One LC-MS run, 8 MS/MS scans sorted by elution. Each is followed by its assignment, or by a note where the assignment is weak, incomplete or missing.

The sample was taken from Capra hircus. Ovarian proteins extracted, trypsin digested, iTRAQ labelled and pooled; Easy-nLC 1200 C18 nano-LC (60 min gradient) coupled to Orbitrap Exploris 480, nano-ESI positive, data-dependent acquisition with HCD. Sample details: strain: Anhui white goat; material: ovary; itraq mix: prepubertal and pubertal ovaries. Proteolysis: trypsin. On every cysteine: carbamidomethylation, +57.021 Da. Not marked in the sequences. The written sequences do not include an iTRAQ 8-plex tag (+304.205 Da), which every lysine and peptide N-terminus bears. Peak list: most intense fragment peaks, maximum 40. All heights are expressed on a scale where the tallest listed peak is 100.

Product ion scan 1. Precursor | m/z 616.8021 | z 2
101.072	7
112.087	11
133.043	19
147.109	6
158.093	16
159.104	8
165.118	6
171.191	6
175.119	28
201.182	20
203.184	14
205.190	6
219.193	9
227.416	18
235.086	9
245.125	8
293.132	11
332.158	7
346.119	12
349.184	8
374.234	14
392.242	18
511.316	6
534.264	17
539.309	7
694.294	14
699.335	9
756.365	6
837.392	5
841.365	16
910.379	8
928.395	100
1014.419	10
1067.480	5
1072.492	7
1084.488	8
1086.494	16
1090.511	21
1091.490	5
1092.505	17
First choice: SFCGQSSR, 0.90
Modifications: only the fixed ones
Protein: Transmembrane protein 176B (TMEM176B, A0A452EAQ0)
Position in protein: 225-232
Annotated peaks:
| m/z | ion |
|---|---|
| 101.072 | imm. Q |
| 112.087 | imm. R-17 |
| 133.043 | imm. C(cam) |
| 158.093 | y1-17 |
| 175.119 | y1 |
| 245.125 | y2-17 |
| 332.158 | y3-17 |
| 346.119 | internal-CGQ |
| 349.184 | y3 |
| 392.242 | b1 |
| 511.316 | a2 |
| 534.264 | y5 |
| 539.309 | b2 |
| 694.294 | y6 |
| 699.335 | b3 |
| 756.365 | b4 |
| 841.365 | y7 |

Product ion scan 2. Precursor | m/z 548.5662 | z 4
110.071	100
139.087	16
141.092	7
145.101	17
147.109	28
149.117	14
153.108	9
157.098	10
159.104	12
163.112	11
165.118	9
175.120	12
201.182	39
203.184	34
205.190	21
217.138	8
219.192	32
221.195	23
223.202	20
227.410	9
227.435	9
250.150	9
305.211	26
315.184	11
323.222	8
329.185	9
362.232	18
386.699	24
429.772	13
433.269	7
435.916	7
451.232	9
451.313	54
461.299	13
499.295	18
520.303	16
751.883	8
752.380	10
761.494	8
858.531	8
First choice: GASHDEKPPNVK, 0.95
Modifications: only the fixed ones
Annotated peaks:
| m/z | ion |
|---|---|
| 110.071 | imm. H |
| 305.211 | tag ion |
| 329.185 | b4^2 |
| 362.232 | b1 |
| 386.699 | b5^2 |
| 429.772 | y5^2 |
| 433.269 | b2 |
| 451.313 | y1 |
| 520.303 | b3 |
| 761.494 | y4 |
| 858.531 | y5 |

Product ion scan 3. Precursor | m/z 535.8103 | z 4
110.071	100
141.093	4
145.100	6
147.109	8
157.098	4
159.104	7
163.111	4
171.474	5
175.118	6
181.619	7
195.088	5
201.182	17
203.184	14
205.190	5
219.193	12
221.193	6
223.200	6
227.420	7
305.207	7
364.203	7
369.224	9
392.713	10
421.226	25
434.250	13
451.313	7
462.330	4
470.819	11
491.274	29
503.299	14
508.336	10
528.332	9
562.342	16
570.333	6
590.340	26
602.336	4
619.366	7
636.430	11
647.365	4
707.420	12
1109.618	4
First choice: no peptide assigned

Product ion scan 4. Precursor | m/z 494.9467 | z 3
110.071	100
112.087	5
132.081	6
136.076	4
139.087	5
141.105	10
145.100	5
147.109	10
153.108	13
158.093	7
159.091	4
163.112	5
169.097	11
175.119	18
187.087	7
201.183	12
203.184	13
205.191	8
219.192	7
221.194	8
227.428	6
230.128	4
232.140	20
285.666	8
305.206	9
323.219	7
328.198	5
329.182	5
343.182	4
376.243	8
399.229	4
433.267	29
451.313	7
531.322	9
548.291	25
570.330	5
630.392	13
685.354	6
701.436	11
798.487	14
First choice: AGDHPAVSVGIR, 0.98
Modifications: only the fixed ones
Protein: Alpha-1,6-mannosyl-glycoprotein 2-beta-N-acetylglucosaminyltransferase (MGAT2, A0A452E5V4)
Position in protein: 54-65
Annotated peaks:
| m/z | ion |
|---|---|
| 110.071 | imm. H |
| 112.087 | imm. R-17 |
| 158.093 | y1-17 |
| 169.097 | internal-PA |
| 175.119 | y1 |
| 328.198 | y3-17 |
| 343.182 | b4^2 |
| 376.243 | b1 |
| 433.267 | b2 |
| 531.322 | y5 |
| 548.291 | b3 |
| 630.392 | y6 |
| 685.354 | b4 |
| 701.436 | y7 |
| 798.487 | y8 |

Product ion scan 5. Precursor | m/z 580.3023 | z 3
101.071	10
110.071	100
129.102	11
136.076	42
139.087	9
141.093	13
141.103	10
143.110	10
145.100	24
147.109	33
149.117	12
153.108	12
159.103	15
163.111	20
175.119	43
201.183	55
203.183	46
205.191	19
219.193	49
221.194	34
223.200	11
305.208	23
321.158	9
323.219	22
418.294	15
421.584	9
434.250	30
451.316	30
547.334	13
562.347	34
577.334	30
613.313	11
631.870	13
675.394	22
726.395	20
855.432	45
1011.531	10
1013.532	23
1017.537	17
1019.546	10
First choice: no confident match

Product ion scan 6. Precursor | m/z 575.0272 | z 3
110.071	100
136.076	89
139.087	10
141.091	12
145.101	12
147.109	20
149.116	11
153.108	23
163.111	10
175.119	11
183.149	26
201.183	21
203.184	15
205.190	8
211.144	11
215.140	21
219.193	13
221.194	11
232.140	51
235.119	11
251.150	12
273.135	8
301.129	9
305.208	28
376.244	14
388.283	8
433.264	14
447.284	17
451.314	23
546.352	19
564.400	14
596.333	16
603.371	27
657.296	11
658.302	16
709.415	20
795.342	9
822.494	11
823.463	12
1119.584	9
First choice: QYLLLHSLK, 0.80
Annotated peaks:
| m/z | ion |
|---|---|
| 110.071 | imm. H |
| 136.076 | imm. Y |
| 305.208 | tag ion |
| 433.264 | b1 |
| 451.314 | y1 |
| 564.400 | y2 |
| 596.333 | b2 |
| 709.415 | b3 |
| 822.494 | b4 |

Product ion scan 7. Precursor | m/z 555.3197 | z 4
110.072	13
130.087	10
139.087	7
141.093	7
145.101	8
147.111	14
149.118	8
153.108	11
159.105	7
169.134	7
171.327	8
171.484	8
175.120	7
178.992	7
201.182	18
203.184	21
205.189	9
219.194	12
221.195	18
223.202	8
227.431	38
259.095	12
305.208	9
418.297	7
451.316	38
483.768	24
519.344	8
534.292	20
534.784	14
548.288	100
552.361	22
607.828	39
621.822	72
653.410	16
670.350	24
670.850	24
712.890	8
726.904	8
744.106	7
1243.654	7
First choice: YNLRDEFPLLTTK, 0.99
Modifications: only the fixed ones
Protein: Thymidylate synthase (TYMS, A0A452DJS6)
Position in protein: 67-79
Annotated peaks:
| m/z | ion |
|---|---|
| 451.316 | y1 |
| 483.768 | b5^2 |
| 548.288 | b6^2 |
| 552.361 | y2 |
| 621.822 | b7^2 |
| 653.410 | y3 |
| 670.350 | b8^2 |
| 670.850 | b8^2+i |

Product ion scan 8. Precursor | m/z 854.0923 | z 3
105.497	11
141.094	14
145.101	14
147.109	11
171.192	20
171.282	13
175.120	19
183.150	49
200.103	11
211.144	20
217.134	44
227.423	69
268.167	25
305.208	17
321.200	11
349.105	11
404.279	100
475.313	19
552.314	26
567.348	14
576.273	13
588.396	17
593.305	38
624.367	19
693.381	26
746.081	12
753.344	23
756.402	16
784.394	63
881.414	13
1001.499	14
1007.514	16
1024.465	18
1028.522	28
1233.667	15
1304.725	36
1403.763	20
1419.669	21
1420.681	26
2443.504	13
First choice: VYGCPFLPLGEAAQCPSYAR, 0.90
Modifications: only the fixed ones
Protein: WD repeat-containing protein 81 (WDR81, A0A452G9D8)
Position in protein: 183-202
Annotated peaks:
| m/z | ion |
|---|---|
| 175.120 | y1 |
| 268.167 | internal-PLG |
| 404.279 | b1 |
| 567.348 | b2 |
| 576.273 | y5-17 |
| 593.305 | y5 |
| 624.367 | b3 |
| 753.344 | y6 |
| 756.402 | a4 |
| 784.394 | b4 |
| 1028.522 | b6 |
| 1419.669 | y13 |
| 1420.681 | y13+i |